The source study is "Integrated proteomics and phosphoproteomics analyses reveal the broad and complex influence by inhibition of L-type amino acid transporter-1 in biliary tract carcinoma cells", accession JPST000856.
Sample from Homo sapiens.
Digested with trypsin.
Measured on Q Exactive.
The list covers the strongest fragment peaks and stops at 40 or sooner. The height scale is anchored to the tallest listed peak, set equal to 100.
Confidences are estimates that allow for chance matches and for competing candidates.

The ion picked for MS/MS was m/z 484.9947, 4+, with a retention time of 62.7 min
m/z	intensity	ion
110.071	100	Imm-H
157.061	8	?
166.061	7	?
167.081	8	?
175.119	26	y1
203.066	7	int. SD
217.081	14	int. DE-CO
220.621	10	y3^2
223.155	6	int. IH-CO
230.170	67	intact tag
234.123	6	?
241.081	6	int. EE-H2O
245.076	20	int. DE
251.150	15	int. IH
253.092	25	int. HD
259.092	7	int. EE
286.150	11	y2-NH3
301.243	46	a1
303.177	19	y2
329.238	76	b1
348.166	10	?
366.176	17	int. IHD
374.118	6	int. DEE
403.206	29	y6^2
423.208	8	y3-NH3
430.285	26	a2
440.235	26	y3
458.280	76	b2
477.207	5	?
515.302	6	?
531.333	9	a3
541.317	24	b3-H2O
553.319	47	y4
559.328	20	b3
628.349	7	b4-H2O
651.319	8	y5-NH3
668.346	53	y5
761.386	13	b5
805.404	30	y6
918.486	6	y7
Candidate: [+229.1629]-VETSDEEIHDLHQR
Confidence: firm
Modified residues: a TMT 6/10/11-plex tag on the N-terminus
Elemental formula: C78[13C]4H130N23[15N]O30
Calculated mass: 1935.9489 Da
Explained intensity: 94%
Cleavages seen: 11 of 13
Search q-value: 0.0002
Protein: Epoxide hydrolase 1 (EPHX1, P07099)
Taxon: Homo sapiens
Observed mass: 1935.950 Da
Order not fixed by the main ion series: S4-D5